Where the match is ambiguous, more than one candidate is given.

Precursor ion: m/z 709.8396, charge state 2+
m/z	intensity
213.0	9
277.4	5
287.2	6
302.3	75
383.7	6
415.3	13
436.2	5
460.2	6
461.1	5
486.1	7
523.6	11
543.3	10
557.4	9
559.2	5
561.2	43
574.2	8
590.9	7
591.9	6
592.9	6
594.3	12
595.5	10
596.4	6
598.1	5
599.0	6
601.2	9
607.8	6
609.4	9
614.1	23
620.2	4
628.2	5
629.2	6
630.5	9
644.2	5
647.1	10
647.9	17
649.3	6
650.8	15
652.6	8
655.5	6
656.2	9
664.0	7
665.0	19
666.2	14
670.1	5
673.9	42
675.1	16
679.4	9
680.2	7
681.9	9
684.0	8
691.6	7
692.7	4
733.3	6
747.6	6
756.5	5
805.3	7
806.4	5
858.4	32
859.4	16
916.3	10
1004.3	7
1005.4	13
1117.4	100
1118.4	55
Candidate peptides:
1. SDKETPFQALPDA, 99%
Modified residues: none; Elemental formula: C62H95N15O23; Precursor mass error: -5.5 ppm; Backbone bonds with an ion: 6 of 12; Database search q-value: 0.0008; Source protein: Transporter (yjiY, Q88E27); Residues: 676-688; Taxon: Pseudomonas putida; Measured neutral mass: 1417.665 Da; Stretches of unproven order: S1-E4, P6-F7, P11-A13
Fragment ions:
213.0	9	unassigned
277.4	5	unassigned
287.2	6	unassigned
302.3	75	y3
383.7	6	unassigned
415.3	13	y4
436.2	5	unassigned
460.2	6	b4
461.1	5	unassigned
486.1	7	y5
523.6	11	unassigned
543.3	10	b5-H2O
557.4	9	unassigned
559.2	5	unassigned
561.2	43	b5
574.2	8	unassigned
590.9	7	unassigned
591.9	6	unassigned
592.9	6	unassigned
594.3	12	unassigned
595.5	10	unassigned
596.4	6	unassigned
598.1	5	unassigned
599.0	6	unassigned
601.2	9	unassigned
607.8	6	unassigned
609.4	9	unassigned
614.1	23	y6
620.2	4	unassigned
628.2	5	unassigned
629.2	6	unassigned
630.5	9	unassigned
644.2	5	unassigned
647.1	10	unassigned
647.9	17	unassigned
649.3	6	unassigned
650.8	15	unassigned
652.6	8	unassigned
655.5	6	unassigned
656.2	9	unassigned
664.0	7	unassigned
665.0	19	unassigned
666.2	14	unassigned
670.1	5	unassigned
673.9	42	unassigned
675.1	16	unassigned
679.4	9	unassigned
680.2	7	unassigned
681.9	9	unassigned
684.0	8	unassigned
691.6	7	unassigned
692.7	4	unassigned
733.3	6	unassigned
747.6	6	unassigned
756.5	5	unassigned
805.3	7	b7
806.4	5	unassigned
858.4	32	y8
859.4	16	y8 isotope
916.3	10	b8-NH3
1004.3	7	b9
1005.4	13	unassigned
1117.4	100	b10
1118.4	55	b10 isotope

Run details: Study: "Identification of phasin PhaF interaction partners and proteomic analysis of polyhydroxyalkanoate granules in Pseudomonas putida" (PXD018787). Organism: Pseudomonas putida KT2440. Sample details: strain: KT2440; material: PHA granules; medium: M63 nitrogen-limited minimal medium with 15 mM sodium octanoate; time: 24 hours; extract: glycerol gradient granule isolation. enzyme=trypsin. How were the spectra acquired? On LTQ Orbitrap Velos, using CID. Fragment tolerance: 0.5 m/z.